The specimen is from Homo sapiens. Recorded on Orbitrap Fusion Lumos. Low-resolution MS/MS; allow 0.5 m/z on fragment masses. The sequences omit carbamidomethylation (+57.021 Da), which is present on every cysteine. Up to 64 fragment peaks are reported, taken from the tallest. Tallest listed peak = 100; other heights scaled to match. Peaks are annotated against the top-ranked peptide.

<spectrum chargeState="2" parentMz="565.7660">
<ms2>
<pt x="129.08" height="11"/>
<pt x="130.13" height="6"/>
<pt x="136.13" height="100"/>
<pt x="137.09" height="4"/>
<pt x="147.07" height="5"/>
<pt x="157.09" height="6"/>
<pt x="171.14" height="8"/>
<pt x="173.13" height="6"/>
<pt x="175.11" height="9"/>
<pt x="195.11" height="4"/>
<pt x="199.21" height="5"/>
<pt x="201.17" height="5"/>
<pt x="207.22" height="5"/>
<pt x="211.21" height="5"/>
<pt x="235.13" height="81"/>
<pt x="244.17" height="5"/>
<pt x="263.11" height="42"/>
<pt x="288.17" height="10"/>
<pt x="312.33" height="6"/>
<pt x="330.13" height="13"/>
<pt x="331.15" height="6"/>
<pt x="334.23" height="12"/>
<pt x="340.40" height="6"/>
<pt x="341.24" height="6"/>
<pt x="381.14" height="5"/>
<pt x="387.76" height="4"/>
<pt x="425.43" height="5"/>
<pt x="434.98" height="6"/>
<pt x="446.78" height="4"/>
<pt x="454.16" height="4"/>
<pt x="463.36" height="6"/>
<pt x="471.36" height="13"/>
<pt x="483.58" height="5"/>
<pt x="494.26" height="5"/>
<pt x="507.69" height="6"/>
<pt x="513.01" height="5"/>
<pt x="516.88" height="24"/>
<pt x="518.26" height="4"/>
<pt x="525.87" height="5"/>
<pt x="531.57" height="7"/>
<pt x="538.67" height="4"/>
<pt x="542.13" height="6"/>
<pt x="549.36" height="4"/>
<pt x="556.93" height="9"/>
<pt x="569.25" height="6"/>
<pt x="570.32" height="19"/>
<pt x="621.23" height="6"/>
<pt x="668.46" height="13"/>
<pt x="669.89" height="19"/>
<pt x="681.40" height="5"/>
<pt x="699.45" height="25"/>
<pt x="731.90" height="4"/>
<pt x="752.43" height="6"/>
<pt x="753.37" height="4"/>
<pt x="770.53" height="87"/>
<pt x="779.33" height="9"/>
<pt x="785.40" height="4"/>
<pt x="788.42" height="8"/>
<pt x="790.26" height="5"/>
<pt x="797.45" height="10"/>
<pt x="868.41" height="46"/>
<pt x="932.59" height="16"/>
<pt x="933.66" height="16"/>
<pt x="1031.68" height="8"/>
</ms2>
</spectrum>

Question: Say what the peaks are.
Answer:
mz,ion
175.11,y1+ +R
288.17,y2+ +L
569.25,y4+ +NS[Phospho]
668.46,y5+ +V
797.45,y6+ +E
868.41,y7+ +A
263.11,b2+ +VY
334.23,b3+ +A
463.36,b4+ +E
157.09,y1-H2O+
471.36,y4-H3PO4+
570.32,y5-H3PO4+
699.45,y6-H3PO4+
779.33,y6-H2O+
770.53,y7-H3PO4+
933.66,y8-H3PO4+
235.13,a2+
556.93,parent-H2O++
136.13,imm. Y

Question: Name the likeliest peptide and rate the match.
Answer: VYAEVNS[Phospho]LR (0.99)

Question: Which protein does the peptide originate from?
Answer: Casein kinase II subunit alpha' (CSNK2A2, P19784), residues 12 to 20.